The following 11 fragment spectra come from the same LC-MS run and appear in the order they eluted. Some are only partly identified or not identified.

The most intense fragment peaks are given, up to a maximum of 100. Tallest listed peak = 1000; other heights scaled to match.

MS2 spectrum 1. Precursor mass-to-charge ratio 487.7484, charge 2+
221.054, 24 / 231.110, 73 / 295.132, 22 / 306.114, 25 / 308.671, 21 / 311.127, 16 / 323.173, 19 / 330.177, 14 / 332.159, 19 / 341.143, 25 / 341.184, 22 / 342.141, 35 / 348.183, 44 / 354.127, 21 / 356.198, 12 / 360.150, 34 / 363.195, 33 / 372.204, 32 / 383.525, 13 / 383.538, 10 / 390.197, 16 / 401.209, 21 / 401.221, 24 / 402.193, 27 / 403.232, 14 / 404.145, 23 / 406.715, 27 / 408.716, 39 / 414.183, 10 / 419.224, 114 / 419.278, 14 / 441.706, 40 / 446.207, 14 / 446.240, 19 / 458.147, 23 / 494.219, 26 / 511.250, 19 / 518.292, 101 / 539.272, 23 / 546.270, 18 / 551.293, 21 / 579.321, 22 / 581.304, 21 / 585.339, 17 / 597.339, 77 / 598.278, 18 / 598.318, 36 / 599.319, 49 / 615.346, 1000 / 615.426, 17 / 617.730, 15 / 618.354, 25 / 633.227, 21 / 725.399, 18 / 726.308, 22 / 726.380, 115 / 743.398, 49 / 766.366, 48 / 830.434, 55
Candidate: GSSQPVASNK
Confidence in the match: firm, 99%
Modified residues: none; Elemental formula: C39H67N13O16; Precursor mass error: -0.6 ppm
Fragment ions: 348.183 (y3), 419.224 (y4), 518.292 (y5), 615.346 (y6), 743.398 (y7), 372.204 (y7++), 830.434 (y8), 360.150 (b4), 330.177 (y3-H2O), 401.209 (y4-H2O), 402.193 (y4-NH3), 597.339 (y6-H2O), 598.318 (y6-NH3), 726.380 (y7-NH3), 363.195 (y7-H2O++), 406.715 (y8-H2O++), 342.141 (b4-H2O)

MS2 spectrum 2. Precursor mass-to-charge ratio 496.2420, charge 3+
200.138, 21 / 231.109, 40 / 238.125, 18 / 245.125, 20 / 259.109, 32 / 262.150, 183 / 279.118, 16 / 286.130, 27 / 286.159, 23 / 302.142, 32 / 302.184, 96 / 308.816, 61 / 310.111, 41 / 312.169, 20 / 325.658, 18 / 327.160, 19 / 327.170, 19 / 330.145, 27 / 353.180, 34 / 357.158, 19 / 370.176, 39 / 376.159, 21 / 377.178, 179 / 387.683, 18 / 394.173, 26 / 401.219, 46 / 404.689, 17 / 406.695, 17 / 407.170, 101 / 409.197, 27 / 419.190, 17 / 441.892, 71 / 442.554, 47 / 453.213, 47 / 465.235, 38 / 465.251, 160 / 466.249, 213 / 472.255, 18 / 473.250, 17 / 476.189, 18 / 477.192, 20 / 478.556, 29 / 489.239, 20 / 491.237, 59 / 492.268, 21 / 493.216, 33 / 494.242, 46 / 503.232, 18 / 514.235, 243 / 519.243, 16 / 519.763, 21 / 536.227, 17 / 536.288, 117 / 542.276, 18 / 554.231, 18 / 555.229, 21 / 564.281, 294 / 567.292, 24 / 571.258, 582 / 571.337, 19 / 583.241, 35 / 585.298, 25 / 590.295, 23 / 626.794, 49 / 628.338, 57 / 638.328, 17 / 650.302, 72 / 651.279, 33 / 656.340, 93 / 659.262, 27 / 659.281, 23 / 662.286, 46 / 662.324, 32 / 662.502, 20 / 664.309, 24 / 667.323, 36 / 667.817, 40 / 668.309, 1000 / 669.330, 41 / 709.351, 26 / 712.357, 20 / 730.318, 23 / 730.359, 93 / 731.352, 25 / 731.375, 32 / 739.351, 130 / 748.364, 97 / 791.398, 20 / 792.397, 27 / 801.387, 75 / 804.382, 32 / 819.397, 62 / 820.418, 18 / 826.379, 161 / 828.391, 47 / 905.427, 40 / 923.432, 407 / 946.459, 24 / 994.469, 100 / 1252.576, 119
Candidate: no peptide assigned

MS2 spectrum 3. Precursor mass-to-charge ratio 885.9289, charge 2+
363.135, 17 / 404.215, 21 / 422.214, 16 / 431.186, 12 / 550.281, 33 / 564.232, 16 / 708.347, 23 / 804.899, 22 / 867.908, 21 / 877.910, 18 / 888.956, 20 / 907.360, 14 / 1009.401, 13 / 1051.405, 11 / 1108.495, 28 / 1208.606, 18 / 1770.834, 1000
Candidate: YPSTNN(deam)TTEVIQSTSK
Confidence in the match: tentative, 45%
Other possibilities: YPSTN(deam)NTTEVIQSTSK, speculative, 35%; anything else, speculative, 20%
Too few site-determining ions to place the modification firmly.
Fragment ions for the leading candidate: 550.281 (y5), 1208.606 (y11), 1009.401 (b9), 1108.495 (b10), 404.215 (y4-H2O), 431.186 (b4-H2O), 1770.834 (parent)

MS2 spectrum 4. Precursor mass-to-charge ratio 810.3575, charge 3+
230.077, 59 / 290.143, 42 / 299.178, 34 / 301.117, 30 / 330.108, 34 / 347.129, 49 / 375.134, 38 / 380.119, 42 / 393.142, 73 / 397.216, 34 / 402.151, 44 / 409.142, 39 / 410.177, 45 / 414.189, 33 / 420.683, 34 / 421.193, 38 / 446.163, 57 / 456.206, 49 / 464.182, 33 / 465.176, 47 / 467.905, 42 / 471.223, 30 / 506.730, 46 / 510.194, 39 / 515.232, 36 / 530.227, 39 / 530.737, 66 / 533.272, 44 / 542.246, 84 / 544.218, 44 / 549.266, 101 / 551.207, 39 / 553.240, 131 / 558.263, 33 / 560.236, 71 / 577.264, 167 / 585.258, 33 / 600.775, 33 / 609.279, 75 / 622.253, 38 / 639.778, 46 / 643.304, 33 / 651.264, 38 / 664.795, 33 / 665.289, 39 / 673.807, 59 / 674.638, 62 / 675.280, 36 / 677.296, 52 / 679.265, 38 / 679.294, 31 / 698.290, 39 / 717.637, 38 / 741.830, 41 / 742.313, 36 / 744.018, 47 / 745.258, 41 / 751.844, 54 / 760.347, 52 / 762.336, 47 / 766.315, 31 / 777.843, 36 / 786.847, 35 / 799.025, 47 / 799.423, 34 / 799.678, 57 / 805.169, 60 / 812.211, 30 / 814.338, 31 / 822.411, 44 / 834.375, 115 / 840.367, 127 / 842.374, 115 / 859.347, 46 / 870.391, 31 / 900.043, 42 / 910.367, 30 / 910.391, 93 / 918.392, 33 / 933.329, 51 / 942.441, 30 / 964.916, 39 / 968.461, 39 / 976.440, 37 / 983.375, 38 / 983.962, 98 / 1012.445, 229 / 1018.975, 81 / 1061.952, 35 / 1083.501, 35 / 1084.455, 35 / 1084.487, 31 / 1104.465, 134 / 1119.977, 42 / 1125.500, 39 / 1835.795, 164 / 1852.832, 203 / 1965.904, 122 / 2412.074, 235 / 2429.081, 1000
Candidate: YN(deam)NAINANNNLEATAYYSHDR
Confidence in the match: tentative, 55%
Other possibilities: YNN(deam)AINANNNLEATAYYSHDR, speculative, 35%
Too few site-determining ions to place the modification firmly.
Fragment ions for the leading candidate: 290.143 (y2), 677.296 (y5), 840.367 (y6), 420.683 (y6++), 456.206 (y7++), 1012.445 (y8), 506.730 (y8++), 1083.501 (y9), 542.246 (y9++), 834.375 (y14++), 1852.832 (y16), 1965.904 (y17), 1018.975 (y18++), 393.142 (b3), 464.182 (b4), 577.264 (b5), 762.336 (b7), 1104.465 (b10), 410.177 (y3-NH3), 1835.795 (y16-NH3), 918.392 (y16-NH3++), 375.134 (b3-H2O), 446.163 (b4-H2O), 560.236 (b5-NH3), 859.347 (b8-NH3), 1061.952 (b19-NH3++), 549.266 (a5), 2429.081 (parent), 301.117 (N(deam)NA internal), 471.223 (NNLE internal)

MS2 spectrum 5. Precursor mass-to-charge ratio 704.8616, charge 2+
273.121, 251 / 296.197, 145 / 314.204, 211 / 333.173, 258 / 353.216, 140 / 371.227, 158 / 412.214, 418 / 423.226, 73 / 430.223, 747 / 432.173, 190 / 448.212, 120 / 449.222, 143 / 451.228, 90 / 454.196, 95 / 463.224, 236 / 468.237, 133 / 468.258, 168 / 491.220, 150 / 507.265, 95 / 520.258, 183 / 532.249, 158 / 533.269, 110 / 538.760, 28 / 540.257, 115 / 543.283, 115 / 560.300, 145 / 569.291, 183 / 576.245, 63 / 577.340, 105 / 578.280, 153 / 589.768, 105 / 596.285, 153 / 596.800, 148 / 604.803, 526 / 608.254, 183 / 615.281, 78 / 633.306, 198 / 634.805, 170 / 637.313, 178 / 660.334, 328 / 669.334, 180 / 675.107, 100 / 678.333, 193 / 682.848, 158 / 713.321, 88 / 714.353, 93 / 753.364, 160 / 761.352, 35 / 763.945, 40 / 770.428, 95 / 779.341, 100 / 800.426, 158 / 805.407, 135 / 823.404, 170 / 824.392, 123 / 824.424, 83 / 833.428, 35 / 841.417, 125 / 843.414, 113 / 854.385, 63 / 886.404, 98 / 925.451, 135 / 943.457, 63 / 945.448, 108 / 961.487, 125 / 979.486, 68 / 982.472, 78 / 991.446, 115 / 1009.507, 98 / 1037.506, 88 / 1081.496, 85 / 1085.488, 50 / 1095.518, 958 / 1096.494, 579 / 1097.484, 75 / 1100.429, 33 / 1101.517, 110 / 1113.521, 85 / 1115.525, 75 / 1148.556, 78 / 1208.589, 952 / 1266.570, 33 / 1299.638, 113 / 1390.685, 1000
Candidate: unidentified

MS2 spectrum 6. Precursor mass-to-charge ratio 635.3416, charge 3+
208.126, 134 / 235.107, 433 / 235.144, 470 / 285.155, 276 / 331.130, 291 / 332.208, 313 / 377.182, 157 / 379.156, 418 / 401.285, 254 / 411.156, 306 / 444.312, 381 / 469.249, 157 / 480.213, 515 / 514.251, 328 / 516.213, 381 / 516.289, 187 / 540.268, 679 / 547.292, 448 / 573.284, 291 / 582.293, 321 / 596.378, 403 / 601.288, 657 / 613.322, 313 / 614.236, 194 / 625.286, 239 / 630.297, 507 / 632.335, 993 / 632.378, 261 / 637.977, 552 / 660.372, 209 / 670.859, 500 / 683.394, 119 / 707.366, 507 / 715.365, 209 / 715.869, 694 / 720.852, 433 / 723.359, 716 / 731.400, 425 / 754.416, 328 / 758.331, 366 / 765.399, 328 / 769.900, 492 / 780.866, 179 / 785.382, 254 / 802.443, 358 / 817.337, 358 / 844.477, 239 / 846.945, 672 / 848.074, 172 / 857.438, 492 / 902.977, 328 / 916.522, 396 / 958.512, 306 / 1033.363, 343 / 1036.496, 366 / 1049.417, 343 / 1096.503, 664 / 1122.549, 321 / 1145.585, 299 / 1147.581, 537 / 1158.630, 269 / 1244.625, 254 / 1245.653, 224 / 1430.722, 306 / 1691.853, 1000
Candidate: VIYVNAVN(deam)DALVEEAKR
Confidence in the match: fair, 65%
Other possibilities: anything else, speculative, 35%
Fragment ions: 632.335 (y5), 731.400 (y6), 844.477 (y7), 1145.585 (y10), 573.284 (y10++), 1244.625 (y11), 715.365 (y13++), 1691.853 (y15), 902.977 (y16++), 660.372 (b6), 857.438 (b8-NH3), 632.378 (a6)

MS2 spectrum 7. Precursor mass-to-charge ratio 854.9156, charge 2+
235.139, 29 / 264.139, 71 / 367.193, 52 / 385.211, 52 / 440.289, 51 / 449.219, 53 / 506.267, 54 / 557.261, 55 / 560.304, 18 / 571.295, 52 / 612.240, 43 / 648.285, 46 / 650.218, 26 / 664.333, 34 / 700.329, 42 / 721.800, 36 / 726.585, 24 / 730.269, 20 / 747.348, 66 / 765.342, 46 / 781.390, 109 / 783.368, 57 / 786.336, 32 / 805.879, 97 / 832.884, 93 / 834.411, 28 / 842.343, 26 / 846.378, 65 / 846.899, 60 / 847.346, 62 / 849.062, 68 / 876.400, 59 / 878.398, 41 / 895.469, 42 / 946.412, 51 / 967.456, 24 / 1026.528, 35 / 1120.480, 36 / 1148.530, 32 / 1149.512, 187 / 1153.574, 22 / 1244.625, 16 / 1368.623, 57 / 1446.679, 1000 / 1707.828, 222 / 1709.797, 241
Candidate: VYPSLSWQ(deam)VENEEK
Confidence in the match: tentative, 60%
Other possibilities: anything else, tentative, 40%
Fragment ions: 648.285 (y5), 747.348 (y6), 876.400 (y7), 1149.512 (y9), 1446.679 (y12), 560.304 (b5), 385.211 (PSLS internal), 700.329 (PSLSWQ(deam) internal)

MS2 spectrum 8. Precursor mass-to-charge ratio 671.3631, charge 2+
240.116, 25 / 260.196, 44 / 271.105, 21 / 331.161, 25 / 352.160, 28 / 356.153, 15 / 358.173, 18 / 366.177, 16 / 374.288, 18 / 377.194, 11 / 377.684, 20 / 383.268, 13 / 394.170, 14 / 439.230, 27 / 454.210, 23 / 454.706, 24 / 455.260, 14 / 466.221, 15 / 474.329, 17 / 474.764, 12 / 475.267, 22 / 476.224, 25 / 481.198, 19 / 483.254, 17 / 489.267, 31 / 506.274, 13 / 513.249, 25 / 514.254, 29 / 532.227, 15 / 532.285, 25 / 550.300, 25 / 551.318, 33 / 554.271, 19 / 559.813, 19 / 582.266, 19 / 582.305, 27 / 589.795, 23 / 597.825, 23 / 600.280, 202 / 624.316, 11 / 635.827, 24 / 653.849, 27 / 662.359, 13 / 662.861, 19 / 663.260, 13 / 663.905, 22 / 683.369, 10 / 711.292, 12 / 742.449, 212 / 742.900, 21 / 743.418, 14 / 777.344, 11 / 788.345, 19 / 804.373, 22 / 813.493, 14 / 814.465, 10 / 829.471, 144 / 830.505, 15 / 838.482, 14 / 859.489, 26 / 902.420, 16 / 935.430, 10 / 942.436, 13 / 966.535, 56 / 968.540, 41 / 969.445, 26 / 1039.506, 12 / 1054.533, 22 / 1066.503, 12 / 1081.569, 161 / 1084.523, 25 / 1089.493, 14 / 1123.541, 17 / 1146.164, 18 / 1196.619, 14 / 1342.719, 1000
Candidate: FLDHSPGNTLIK
Confidence in the match: firm, 99%
Modified residues: none; Elemental formula: C61H96N16O18; Precursor mass error: +2.1 ppm
Fragment ions: 260.196 (y2), 474.329 (y4), 742.449 (y7), 829.471 (y8), 966.535 (y9), 1081.569 (y10), 597.825 (y11++), 513.249 (b4), 600.280 (b5), 377.684 (b7++), 969.445 (b9), 474.764 (y9-H2O++), 475.267 (y9-NH3++), 532.285 (y10-H2O++), 358.173 (b3-H2O), 582.266 (b5-H2O), 476.224 (b9-H2O++), 589.795 (b11-NH3++), 662.359 (parent-H2O++), 662.861 (parent-NH3++), 366.177 (LDH internal), 483.254 (PGNTL internal)

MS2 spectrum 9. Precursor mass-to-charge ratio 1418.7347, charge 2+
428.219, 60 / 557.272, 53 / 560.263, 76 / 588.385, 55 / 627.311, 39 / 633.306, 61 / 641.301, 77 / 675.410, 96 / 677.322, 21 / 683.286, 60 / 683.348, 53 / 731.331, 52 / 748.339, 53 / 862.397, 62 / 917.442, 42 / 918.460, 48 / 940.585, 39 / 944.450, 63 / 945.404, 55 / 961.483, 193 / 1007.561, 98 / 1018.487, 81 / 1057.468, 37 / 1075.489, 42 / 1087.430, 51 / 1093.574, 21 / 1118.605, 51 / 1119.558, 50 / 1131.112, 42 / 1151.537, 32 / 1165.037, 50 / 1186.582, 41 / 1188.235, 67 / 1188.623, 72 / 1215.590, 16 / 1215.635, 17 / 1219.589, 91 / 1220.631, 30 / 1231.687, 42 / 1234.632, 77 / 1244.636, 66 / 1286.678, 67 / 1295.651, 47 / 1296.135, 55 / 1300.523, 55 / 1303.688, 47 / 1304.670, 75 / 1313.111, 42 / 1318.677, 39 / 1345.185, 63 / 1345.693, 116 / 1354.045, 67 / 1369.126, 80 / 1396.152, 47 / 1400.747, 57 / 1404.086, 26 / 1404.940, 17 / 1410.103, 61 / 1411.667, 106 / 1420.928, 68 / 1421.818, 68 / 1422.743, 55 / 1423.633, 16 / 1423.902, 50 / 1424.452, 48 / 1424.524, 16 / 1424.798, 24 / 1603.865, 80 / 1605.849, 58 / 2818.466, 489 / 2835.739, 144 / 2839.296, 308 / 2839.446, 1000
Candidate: unidentified

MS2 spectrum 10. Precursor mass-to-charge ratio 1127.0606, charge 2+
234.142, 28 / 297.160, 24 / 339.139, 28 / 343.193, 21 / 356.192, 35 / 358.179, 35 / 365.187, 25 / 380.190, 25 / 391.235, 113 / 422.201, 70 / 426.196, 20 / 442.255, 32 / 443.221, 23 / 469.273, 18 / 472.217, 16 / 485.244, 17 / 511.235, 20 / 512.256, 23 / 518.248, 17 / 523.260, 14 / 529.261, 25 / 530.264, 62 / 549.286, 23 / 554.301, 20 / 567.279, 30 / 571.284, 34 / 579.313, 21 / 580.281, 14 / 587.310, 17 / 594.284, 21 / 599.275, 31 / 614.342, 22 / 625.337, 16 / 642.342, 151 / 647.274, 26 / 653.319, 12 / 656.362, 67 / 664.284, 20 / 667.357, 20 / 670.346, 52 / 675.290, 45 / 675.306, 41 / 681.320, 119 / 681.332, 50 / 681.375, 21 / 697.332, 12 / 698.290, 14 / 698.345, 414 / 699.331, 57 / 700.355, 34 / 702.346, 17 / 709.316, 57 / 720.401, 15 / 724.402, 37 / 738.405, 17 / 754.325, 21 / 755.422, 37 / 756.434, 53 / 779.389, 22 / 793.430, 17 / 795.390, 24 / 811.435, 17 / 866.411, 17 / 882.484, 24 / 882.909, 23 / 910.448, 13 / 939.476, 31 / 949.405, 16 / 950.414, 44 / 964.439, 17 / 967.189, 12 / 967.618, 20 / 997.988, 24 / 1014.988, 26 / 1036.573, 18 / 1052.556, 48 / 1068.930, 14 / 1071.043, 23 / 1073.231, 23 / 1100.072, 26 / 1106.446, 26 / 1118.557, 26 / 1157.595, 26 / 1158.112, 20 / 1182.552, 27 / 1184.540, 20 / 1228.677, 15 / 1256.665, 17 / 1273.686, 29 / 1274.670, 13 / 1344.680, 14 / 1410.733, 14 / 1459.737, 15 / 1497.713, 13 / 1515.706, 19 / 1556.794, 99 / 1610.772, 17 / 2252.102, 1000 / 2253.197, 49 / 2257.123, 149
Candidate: no peptide assigned

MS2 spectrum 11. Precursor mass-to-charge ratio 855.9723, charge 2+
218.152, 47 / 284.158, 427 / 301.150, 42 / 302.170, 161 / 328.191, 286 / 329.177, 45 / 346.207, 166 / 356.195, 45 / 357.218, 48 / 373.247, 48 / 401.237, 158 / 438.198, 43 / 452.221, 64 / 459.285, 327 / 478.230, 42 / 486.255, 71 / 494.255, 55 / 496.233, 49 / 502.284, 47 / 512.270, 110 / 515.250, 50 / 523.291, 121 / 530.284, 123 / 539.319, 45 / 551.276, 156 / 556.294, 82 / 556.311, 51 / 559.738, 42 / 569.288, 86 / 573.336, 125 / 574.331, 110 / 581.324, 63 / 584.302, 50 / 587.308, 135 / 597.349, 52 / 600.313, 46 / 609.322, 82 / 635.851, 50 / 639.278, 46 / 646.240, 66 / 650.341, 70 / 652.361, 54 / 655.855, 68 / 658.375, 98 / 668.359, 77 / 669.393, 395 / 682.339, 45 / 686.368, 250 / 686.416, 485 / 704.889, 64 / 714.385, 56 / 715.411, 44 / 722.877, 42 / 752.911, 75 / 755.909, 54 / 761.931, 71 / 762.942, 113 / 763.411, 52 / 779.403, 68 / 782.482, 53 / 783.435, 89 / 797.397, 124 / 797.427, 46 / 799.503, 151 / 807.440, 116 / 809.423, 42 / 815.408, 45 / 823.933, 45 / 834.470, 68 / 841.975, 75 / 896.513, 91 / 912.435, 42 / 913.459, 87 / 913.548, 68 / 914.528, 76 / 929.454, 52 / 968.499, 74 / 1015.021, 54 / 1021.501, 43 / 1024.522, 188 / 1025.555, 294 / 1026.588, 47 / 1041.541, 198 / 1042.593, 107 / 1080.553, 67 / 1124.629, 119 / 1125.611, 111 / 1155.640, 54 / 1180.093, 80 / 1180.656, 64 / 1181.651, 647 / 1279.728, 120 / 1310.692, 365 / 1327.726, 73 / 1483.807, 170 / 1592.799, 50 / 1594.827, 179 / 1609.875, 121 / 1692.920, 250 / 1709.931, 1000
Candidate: TSLVEGVEN(-nh3)ILNLQAK
Confidence in the match: tentative, 60%
Other possibilities: TSLVEGVENILN(-nh3)LQAK, speculative, 10%; anything else, speculative, 30%
Too few site-determining ions to place the modification firmly.
Fragment ions for the leading candidate: 218.152 (y2), 346.207 (y3), 459.285 (y4), 573.336 (y5), 686.416 (y6), 799.503 (y7), 896.513 (y8), 1025.555 (y9), 1124.629 (y10), 1181.651 (y11), 1310.692 (y12), 655.855 (y12++), 761.931 (y14++), 1609.875 (y15), 302.170 (b3), 401.237 (b4), 530.284 (b5), 587.308 (b6), 686.368 (b7), 815.408 (b8), 912.435 (b9), 329.177 (y3-NH3), 556.311 (y5-NH3), 669.393 (y6-NH3), 782.482 (y7-NH3), 752.911 (y14-H2O++), 284.158 (b3-H2O), 512.270 (b5-H2O), 569.288 (b6-H2O), 668.359 (b7-H2O), 797.397 (b8-H2O), 373.247 (a4), 502.284 (a5), 658.375 (a7), 356.195 (NLQ internal)

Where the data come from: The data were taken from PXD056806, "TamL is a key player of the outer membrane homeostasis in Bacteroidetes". The material is from Flavobacterium johnsoniae. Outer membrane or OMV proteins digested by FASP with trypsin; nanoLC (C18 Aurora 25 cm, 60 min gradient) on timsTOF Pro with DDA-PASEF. Sample conditions: medium: CYE medium. The enzyme used for digestion was trypsin. Acquisition instrument: timsTOF Pro.